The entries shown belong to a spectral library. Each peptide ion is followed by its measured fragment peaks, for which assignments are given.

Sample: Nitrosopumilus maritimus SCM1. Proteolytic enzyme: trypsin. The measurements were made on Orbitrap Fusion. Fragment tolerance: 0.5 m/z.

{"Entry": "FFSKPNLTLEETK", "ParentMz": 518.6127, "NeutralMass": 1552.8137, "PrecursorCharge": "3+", "msms": {"1044.62": [1.000, "y_9"], "129.18": [0.851, "y_1-H2O"], "267.17": [0.700, "a_2"], "1045.62": [0.573, "y_9 iso1"], "704.43": 0.420, "630.43": [0.414, "y_11²⁺"], "216.21": 0.356, "248.20": [0.332, "y_2"], "703.90": [0.314, "y_12²⁺"], "720.42": [0.303, "y_6"], "522.83": [0.296, "y_9²⁺"], "630.97": 0.258, "619.42": [0.230, "y_5"], "721.45": 0.220, "147.12": [0.195, "y_1"], "523.38": 0.192, "506.42": [0.190, "y_4"], "187.17": 0.180, "130.14": 0.171, "295.24": [0.166, "b_2"], "461.32": 0.162, "759.42": 0.158, "136.09": 0.145, "251.15": 0.133, "268.19": 0.126, "1046.63": 0.125, "212.14": 0.121, "359.28": [0.115, "y_3-H2O"], "159.14": 0.113, "833.49": [0.108, "y_7"], "203.19": 0.107, "587.36": 0.107, "586.87": [0.103, "y_10²⁺"], "215.19": 0.101, "947.56": [0.093, "y_8"], "512.39": 0.092, "495.44": 0.090, "201.18": 0.090, "198.20": 0.087, "704.92": 0.086, "377.26": [0.084, "y_3"], "695.45": 0.082, "631.38": 0.082, "1027.58": [0.082, "y_9-NH3"], "299.13": 0.080, "488.29": [0.080, "y_4-H2O"], "694.93": 0.080, "507.29": [0.077, "y_4 iso1"], "834.52": 0.077, "1026.62": [0.076, "y_9-H2O"], "851.47": 0.076, "415.12": 0.075, "514.34": 0.074, "620.38": [0.074, "y_5 iso1"], "750.50": 0.073, "325.23": 0.072, "173.14": 0.070, "183.19": 0.070, "708.47": 0.068, "824.49": 0.068, "494.35": 0.068, "199.22": 0.067, "207.19": 0.064, "948.60": [0.063, "y_8 iso1"], "615.79": 0.062, "409.32": 0.062, "668.44": 0.062, "460.85": 0.061, "622.38": 0.061, "607.38": [0.060, "b_5"], "494.82": 0.060, "417.27": [0.059, "y_7²⁺"], "797.46": 0.059, "249.17": 0.059, "621.91": 0.059, "235.16": 0.058, "363.25": 0.057, "504.20": 0.057, "687.49": 0.056, "513.86": 0.056, "578.35": 0.056, "597.39": 0.056, "408.27": 0.055, "510.29": [0.055, "b_4"], "922.57": 0.055, "509.33": 0.055, "512.82": 0.055, "247.19": 0.055, "217.14": 0.054, "345.21": 0.054, "420.31": 0.054, "644.39": 0.054, "676.40": 0.054, "617.36": 0.053, "573.25": 0.052, "823.55": 0.052, "230.22": [0.050, "y_2-H2O"], "226.17": 0.050, "496.26": 0.050, "921.55": 0.049}}
Estimated confidence: 99%

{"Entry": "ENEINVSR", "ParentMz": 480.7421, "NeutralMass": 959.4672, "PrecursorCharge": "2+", "msms": {"475.32": [1.000, "y_4"], "221.19": 0.729, "588.40": [0.475, "y_5"], "711.47": 0.427, "352.22": 0.326, "717.41": [0.317, "y_6"], "253.15": 0.311, "476.35": [0.301, "y_4 iso1"], "262.22": [0.295, "y_2"], "345.24": [0.287, "a_3"], "129.17": 0.281, "226.17": [0.273, "b_2-H2O"], "361.28": [0.258, "y_3"], "175.13": [0.253, "y_1"], "355.22": [0.244, "b_3-H2O"], "102.09": [0.232, "a_1"], "689.34": 0.226, "423.23": 0.221, "693.45": 0.212, "733.35": 0.205, "405.23": 0.198, "592.26": 0.192, "201.17": 0.177, "110.12": 0.174, "338.12": 0.173, "718.45": [0.163, "y_6 iso1"], "120.10": 0.162, "244.16": [0.160, "b_2"], "249.17": 0.156, "458.24": [0.151, "y_4-NH3 or a_4"], "199.14": 0.150, "589.40": [0.147, "y_5 iso1"], "227.18": 0.136, "712.42": 0.135, "463.30": 0.131, "147.13": 0.126, "157.14": [0.120, "y_1-H2O"], "222.18": 0.119, "694.46": 0.115, "229.18": 0.111, "130.14": 0.107, "101.11": 0.106, "486.25": [0.105, "b_4"], "177.14": 0.104, "159.13": 0.103, "457.34": [0.103, "y_4-H2O"], "136.09": 0.101, "640.40": 0.101, "209.17": 0.100, "327.21": 0.100, "634.34": 0.095, "345.76": 0.095, "131.16": 0.094, "394.22": 0.093, "398.29": 0.092, "462.82": 0.089, "245.21": 0.089, "173.16": 0.089, "627.35": 0.085, "690.30": 0.085, "440.22": 0.085, "356.19": 0.084, "284.26": 0.081, "272.14": 0.078, "267.13": 0.077, "181.12": 0.076, "373.24": [0.076, "b_3"], "158.11": 0.076, "239.14": 0.075, "471.33": 0.075, "862.51": 0.073, "468.26": [0.072, "b_4-H2O"], "765.47": 0.071, "424.25": 0.071, "337.18": 0.070, "406.25": 0.070, "339.20": 0.070, "429.72": 0.069, "692.43": 0.067, "185.15": 0.066, "605.34": 0.064, "824.42": 0.063, "732.46": 0.063, "641.41": 0.063, "511.38": 0.062, "215.18": 0.061, "601.29": 0.061, "537.28": 0.061, "310.17": 0.061, "775.35": 0.061, "446.23": 0.060, "451.25": 0.060, "369.23": 0.059, "568.32": 0.059, "463.86": 0.059, "831.50": [0.059, "y_7"], "825.42": 0.059, "195.16": 0.059, "602.39": 0.058, "593.33": 0.058}}
Estimated confidence: 99%

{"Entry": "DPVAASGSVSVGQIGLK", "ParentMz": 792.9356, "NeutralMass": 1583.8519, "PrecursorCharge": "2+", "msms": {"1131.72": [1.000, "y_12"], "1202.74": [0.878, "y_13"], "383.25": [0.822, "b_4"], "1273.78": [0.762, "y_14"], "312.20": [0.673, "b_3"], "1044.73": [0.672, "y_11"], "801.55": [0.506, "y_8"], "454.28": [0.479, "b_5"], "1203.73": [0.409, "y_13 iso1"], "1132.70": 0.401, "1274.78": [0.392, "y_14 iso1"], "615.44": [0.305, "y_6"], "987.67": [0.272, "y_10"], "213.13": [0.256, "b_2"], "1045.67": [0.251, "y_11 iso1"], "541.33": [0.232, "b_6"], "317.29": [0.188, "y_3"], "900.64": [0.185, "y_9"], "294.20": [0.183, "b_3-H2O"], "430.37": [0.174, "y_4"], "802.57": [0.158, "y_8 iso1"], "714.57": [0.156, "y_7"], "197.16": 0.139, "185.10": [0.127, "a_2"], "384.25": [0.127, "b_4 iso1"], "169.16": 0.107, "268.21": 0.106, "1372.84": [0.102, "y_15"], "1184.74": [0.090, "y_13-H2O"], "426.25": [0.086, "a_5"], "455.24": [0.084, "b_5 iso1"], "685.32": [0.077, "b_8"], "766.46": [0.076, "b_9-H2O"], "284.21": [0.075, "a_3"], "1255.81": [0.074, "y_14-H2O"], "598.34": [0.073, "b_7"], "355.22": [0.072, "a_4"], "988.67": [0.071, "y_10 iso1"], "147.14": [0.068, "y_1"], "784.50": 0.064, "1113.70": [0.063, "y_12-H2O"], "339.25": 0.062, "313.22": 0.062, "667.39": [0.061, "b_8-H2O"], "365.24": [0.061, "b_4-H2O"], "901.63": [0.060, "y_9 iso1"], "1256.76": 0.059, "616.44": [0.055, "y_6 iso1"], "784.00": [0.052, "precursor-H2O²⁺"], "558.32": 0.049, "542.38": [0.048, "b_6 iso1"], "1103.73": 0.048, "523.32": [0.048, "b_6-H2O"], "171.09": 0.047, "1185.71": 0.042, "260.17": [0.042, "y_2"], "1114.76": 0.042, "311.24": 0.042, "580.36": [0.042, "b_7-H2O"], "872.49": 0.041, "524.26": 0.041, "409.28": 0.039, "436.27": [0.038, "b_5-H2O"], "1132.29": 0.037, "1373.91": [0.036, "y_15 iso1"], "735.44": [0.036, "y_16²⁺"], "952.51": [0.036, "b_11-H2O"], "196.11": 0.034, "715.51": [0.034, "y_7 iso1"], "853.47": [0.033, "b_10-H2O"], "1027.64": 0.031, "509.26": 0.029, "815.48": 0.028, "345.23": 0.028, "1275.28": 0.028, "748.36": 0.027, "453.35": 0.027, "1026.66": [0.027, "y_11-H2O"], "628.41": 0.026, "773.41": 0.026, "570.34": [0.026, "a_7"], "496.26": 0.026, "354.19": 0.025, "129.24": [0.025, "y_1-H2O"], "338.21": 0.024, "651.44": 0.023, "437.27": 0.023, "668.25": [0.023, "b_8-H2O iso1"], "143.10": 0.023, "425.22": 0.023, "552.29": 0.022, "295.18": 0.022, "427.25": 0.022, "641.34": 0.021, "412.32": [0.021, "y_4-H2O"], "214.14": 0.021, "871.42": [0.020, "b_10"], "367.22": 0.020, "230.11": 0.020, "431.29": [0.020, "y_4 iso1"]}}
Estimated confidence: 99%